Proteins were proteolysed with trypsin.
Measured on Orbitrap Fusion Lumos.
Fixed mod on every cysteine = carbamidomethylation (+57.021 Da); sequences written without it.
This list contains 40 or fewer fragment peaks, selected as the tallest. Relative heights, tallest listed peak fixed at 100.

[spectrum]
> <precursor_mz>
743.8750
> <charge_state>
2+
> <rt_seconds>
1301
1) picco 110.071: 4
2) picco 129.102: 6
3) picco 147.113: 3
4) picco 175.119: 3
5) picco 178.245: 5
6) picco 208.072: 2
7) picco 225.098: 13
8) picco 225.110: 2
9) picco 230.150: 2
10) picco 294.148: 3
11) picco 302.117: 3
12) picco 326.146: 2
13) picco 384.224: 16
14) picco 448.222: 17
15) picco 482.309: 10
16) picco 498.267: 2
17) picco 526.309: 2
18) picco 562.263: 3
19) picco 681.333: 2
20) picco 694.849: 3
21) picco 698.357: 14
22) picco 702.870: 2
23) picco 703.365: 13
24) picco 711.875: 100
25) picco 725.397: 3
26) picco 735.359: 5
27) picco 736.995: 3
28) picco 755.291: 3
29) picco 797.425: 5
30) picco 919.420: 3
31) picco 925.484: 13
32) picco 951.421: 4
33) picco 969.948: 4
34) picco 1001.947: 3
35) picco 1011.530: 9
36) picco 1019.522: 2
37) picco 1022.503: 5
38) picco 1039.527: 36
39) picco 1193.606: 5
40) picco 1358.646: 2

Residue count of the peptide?
Peptide length = 14 residues.

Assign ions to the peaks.
y1 +K = 147.113; y2 +M(+15.99) = 294.148; y4 +PG = 448.222; y5 +N = 562.263; b5 = 526.309; b7 +GD = 698.357; b8 +V = 797.425; b9 +Q = 925.484; b10 +N = 1039.527; b12 +PG = 1193.606; y1-H2O = 129.102; y2-CH4SO = 230.150; y4-CH4SO = 384.224; y5-CH4SO = 498.267; y7-CH4SO = 725.397; b7-NH3 = 681.333; b10-NH3 = 1022.503; a10 = 1011.530; precursor-CH4SO 2+ = 711.875; precursor-NH3 2+ = 735.359; internal PGM(+15.99) = 302.117

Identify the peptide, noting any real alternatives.
RVNGVGDVQNPGM(+15.99)K [confident, 99%]

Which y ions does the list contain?
y1, y2, y4 and y5.

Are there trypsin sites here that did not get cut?
After R1; 1 in total.

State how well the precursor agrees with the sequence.
Taking 743.8752 as the calculated m/z, the error equals -0.2 ppm.